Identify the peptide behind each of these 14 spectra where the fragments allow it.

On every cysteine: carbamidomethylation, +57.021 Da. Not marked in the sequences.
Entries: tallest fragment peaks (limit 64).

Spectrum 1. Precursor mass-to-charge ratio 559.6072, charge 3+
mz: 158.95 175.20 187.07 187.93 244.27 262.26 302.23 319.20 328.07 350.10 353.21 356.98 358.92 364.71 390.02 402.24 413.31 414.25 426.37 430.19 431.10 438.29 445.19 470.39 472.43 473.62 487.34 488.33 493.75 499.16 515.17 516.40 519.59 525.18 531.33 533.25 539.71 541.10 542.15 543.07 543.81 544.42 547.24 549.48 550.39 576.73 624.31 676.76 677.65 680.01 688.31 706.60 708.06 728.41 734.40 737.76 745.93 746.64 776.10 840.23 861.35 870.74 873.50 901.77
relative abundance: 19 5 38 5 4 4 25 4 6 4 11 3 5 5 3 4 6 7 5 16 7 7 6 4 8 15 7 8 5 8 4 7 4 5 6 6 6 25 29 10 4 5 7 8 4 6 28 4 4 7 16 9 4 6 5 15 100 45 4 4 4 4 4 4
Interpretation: SVDQGEDVAAGKQSSAK
Chance of being right: 0.99
Interpreted peaks: y15^2 = 745.93 | b2 = 187.07 | y13^2 = 624.31 | b3 = 302.23 | b4 = 430.19 | y14^2 or y7-NH3 = 688.31 | y10^2 = 473.62 | y7^2 = 353.21 | b5 = 487.34

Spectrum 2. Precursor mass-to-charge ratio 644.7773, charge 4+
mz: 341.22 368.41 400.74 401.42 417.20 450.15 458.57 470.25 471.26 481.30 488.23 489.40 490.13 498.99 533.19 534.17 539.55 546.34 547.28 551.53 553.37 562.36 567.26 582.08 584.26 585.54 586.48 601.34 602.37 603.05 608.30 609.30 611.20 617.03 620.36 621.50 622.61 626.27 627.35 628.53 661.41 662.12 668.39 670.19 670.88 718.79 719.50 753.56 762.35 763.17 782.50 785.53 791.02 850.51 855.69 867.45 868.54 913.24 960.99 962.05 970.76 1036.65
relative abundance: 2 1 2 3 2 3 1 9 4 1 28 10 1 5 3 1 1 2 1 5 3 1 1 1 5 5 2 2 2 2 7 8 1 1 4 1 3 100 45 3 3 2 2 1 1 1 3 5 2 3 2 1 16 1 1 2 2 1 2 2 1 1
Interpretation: HTPNTSDNEGSDTEVCGSNSPSKR
Chance of being right: 0.90
Interpreted peaks: y15^2 = 791.02 | y4-NH3 = 470.25 | b5 = 551.53 | b9^2 = 498.99 | y4-NH3+i = 471.26 | b4 = 450.15 | y12^2 = 661.41 | b8 = 867.45 | b8+i = 868.54

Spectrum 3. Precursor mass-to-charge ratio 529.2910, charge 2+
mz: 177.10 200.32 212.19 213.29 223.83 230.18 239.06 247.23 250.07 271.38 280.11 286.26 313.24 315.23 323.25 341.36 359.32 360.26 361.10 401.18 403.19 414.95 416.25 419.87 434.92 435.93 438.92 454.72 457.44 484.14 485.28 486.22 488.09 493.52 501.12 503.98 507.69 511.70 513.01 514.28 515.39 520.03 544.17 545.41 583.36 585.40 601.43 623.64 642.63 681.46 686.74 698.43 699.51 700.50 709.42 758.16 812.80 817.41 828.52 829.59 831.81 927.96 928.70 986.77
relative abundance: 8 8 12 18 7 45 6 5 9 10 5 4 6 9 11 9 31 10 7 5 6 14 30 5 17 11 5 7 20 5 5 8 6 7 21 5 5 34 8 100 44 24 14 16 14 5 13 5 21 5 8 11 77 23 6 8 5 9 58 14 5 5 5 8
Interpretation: TKEGKGPNAR
Chance of being right: 0.99
Interpreted peaks: y5 = 514.28 | y7 = 699.51 | y8 = 828.52 | b2 = 230.18 | y5+i = 515.39 | b3 = 359.32 | b4 = 416.25 | y7+i = 700.50 | y4 = 457.44 | b2-NH3 = 213.29 | y8+i = 829.59 | b6-H2O = 583.36 | y8^2 = 414.95 | b6 = 601.43 | b2-H2O = 212.19 | b7 = 698.43 | y3 = 360.26 | b3-H2O = 341.36

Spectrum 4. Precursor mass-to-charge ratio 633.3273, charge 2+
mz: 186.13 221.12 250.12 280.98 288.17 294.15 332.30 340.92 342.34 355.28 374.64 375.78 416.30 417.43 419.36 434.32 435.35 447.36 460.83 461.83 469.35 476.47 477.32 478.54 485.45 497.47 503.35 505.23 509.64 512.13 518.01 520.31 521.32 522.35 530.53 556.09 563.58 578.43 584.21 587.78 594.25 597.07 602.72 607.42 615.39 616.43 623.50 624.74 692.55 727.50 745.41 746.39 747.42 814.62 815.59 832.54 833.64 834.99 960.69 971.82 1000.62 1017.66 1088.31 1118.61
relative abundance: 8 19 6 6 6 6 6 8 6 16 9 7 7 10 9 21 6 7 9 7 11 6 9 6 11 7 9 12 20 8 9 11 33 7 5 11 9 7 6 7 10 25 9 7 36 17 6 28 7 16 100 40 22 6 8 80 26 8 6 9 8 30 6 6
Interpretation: FTGKSPQTSQGK
Chance of being right: 0.99
Interpreted peaks: y7 = 745.41 | y8 = 832.54 | b5 = 521.32 | y10 = 1017.66 | y8+i = 833.64 | b4 = 434.32 | y10^2 = 509.64 | a2 = 221.12 | y7-H2O = 727.50 | y5 = 520.31 | y4 = 419.36 | b5-H2O or y5-NH3 = 503.35 | y10-NH3 = 1000.62 | y2-H2O = 186.13 | b5+i = 522.35 | b4-H2O = 416.30 | y3 = 332.30 | y11 = 1118.61 | b3-H2O = 288.17 | b4+i = 435.35 | y9 = 960.69

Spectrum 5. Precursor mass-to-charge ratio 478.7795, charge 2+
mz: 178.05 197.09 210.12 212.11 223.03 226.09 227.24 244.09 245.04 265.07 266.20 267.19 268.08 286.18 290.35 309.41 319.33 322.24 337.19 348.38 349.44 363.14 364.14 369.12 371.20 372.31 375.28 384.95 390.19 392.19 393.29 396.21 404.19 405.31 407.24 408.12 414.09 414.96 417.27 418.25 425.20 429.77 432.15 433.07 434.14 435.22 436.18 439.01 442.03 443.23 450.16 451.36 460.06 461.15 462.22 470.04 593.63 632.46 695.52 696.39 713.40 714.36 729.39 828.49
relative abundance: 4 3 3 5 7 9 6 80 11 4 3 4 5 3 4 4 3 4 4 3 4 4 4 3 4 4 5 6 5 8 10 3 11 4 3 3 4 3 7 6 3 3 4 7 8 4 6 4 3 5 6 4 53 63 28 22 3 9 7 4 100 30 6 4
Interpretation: RSEQVLPK
Chance of being right: 0.55
Interpreted peaks: y6 = 713.40 | y2 or b2 = 244.09 | y6+i = 714.36 | parent-H2O^2 = 470.04 | b2-H2O or y2-H2O = 226.09

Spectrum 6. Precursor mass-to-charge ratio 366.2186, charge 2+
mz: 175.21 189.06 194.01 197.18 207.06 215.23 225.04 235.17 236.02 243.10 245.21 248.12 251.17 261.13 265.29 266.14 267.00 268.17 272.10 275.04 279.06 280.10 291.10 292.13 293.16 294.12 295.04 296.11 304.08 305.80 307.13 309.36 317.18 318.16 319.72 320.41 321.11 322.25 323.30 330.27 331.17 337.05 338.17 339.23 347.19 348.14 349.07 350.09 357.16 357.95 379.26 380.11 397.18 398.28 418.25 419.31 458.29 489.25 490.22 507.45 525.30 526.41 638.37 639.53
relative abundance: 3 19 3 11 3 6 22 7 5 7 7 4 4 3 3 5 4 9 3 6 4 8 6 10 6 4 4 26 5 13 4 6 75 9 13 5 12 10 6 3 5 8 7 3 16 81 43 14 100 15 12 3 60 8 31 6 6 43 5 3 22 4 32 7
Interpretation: ELATKLG
Chance of being right: 0.90
Interpreted peaks: parent-H2O^2 = 357.16 | y3 = 317.18 | b4-H2O = 397.18 | y5 = 489.25 | b6-H2O = 638.37 | y4 = 418.25 | b3-H2O = 296.11 | b5-H2O = 525.30 | b2-H2O = 225.04 | y2 = 189.06 | b4-H2O+i = 398.28 | b2 = 243.10 | b6-H2O+i = 639.53 | y4+i = 419.31 | y5+i = 490.22 | b5-H2O+i = 526.41

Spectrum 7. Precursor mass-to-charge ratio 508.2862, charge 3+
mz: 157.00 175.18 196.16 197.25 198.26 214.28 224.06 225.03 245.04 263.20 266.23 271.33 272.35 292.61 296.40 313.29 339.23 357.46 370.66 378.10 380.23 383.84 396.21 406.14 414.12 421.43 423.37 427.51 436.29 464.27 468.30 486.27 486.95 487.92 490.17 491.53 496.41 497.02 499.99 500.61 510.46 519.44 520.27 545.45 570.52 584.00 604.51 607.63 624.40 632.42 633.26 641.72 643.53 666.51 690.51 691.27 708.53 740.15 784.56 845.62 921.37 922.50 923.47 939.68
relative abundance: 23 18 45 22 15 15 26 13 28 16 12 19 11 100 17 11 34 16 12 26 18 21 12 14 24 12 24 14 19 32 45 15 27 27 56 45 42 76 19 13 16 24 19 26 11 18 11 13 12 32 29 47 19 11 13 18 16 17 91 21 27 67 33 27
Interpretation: QLDEPKLDRRPR
Chance of being right: 0.75
Interpreted peaks: y4^2 or b5^2 = 292.61 | y10^2 = 641.72 | b4-H2O = 468.30 | b3-H2O = 339.23 | b8 = 939.68 | b2-H2O = 224.06 | y8^2 = 519.44 | y1 = 175.18 | y9^2 = 584.00 | b4 = 486.27

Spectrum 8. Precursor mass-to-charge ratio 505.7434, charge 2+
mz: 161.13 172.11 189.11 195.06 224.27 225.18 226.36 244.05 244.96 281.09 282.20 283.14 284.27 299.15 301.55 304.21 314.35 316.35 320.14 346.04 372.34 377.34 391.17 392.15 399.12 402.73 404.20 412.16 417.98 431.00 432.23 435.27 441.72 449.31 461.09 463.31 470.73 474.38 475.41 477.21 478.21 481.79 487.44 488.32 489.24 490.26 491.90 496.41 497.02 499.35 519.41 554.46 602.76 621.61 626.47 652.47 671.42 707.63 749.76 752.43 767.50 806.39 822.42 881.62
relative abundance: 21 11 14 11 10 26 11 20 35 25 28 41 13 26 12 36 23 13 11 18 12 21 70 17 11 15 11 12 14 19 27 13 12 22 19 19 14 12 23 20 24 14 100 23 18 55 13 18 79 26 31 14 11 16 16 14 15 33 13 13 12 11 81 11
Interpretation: TSDSTFQPK
Chance of being right: 0.70
Interpreted peaks: y7 = 822.42 | parent-H2O^2 = 497.02 | b4 = 391.17 | b3 = 304.21 | y6 = 707.63 | y4 = 519.41 | a2 = 161.13 | y2 = 244.05 | b4+i = 392.15 | b2 = 189.11 | b7 = 767.50 | y3 = 372.34

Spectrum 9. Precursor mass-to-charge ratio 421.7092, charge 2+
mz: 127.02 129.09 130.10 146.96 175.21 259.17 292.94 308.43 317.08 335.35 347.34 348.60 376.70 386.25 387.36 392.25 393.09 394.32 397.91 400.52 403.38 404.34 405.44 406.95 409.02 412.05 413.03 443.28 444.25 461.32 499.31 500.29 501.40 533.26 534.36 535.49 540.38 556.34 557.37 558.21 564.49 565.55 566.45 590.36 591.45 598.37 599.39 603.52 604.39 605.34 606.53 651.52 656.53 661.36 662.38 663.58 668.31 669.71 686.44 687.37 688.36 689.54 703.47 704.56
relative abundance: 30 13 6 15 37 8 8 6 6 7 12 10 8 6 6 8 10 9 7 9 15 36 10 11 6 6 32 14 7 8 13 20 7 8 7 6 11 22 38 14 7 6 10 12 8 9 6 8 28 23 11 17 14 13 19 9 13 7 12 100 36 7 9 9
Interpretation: not identified

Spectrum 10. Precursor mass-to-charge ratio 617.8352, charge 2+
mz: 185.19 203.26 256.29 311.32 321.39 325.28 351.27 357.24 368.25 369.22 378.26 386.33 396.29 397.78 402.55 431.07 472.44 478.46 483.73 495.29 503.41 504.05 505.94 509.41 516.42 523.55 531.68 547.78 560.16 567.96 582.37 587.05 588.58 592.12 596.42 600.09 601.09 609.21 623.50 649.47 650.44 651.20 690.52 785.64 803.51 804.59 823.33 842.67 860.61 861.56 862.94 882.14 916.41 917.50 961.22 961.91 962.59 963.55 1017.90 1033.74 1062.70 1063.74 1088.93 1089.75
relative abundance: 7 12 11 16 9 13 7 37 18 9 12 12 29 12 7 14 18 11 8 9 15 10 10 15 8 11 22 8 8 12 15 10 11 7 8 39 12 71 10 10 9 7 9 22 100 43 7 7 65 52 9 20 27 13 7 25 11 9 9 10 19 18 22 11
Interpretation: TATTGPGTTKTAK
Chance of being right: 0.90
Interpreted peaks: y8 = 803.51 | parent-H2O^2 = 609.21 | y9 = 860.61 | y8+i = 804.59 | b4-H2O = 357.24 | b10 = 916.41 | y11 = 1062.70 | y9^2 = 431.07 | y6^2 = 325.28 | b10+i = 917.50 | b3-H2O = 256.29 | y6 = 649.47 | y8^2 = 402.55 | y9-H2O = 842.67

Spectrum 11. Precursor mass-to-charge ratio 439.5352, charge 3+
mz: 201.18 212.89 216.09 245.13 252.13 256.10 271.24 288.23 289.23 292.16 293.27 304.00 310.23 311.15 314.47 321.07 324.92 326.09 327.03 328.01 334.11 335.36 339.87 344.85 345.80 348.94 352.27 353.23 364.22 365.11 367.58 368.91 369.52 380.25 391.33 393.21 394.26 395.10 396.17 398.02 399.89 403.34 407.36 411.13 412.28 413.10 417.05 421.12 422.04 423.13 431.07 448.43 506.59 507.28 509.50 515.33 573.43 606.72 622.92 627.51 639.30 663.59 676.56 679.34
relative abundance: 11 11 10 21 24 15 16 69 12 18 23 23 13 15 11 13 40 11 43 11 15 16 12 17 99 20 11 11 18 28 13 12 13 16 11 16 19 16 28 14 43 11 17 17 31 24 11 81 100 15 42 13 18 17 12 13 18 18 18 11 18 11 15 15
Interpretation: no confident match

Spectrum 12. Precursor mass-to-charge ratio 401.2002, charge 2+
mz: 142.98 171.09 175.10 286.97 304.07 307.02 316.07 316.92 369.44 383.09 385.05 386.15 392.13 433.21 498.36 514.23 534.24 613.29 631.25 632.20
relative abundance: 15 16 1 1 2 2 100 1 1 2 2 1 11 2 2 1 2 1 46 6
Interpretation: unknown

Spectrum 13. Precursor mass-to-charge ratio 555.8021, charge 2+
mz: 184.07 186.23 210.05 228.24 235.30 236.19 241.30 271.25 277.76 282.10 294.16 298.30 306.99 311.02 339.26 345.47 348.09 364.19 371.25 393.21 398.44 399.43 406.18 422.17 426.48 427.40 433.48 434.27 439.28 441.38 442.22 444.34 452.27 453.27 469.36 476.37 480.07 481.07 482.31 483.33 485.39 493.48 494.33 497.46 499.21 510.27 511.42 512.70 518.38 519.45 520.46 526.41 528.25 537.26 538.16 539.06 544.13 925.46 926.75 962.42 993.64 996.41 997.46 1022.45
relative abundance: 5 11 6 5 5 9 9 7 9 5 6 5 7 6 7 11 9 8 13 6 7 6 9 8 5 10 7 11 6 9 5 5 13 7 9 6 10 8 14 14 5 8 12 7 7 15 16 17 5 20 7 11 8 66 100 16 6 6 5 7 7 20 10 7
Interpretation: no peptide assigned

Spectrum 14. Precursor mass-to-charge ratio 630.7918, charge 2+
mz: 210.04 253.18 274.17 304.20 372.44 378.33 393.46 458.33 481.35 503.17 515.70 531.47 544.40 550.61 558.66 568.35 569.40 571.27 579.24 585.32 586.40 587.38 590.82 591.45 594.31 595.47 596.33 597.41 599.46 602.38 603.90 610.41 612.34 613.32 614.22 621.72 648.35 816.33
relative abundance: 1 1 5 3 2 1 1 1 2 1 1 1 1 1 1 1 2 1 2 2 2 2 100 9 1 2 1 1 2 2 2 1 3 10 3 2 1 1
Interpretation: no peptide assigned

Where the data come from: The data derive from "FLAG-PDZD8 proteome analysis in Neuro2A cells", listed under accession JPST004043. Species sampled: Mus musculus. Protease for the digest: trypsin. Instrument used: LTQ Orbitrap. Fragment masses are of low resolution, good to about 0.5 m/z.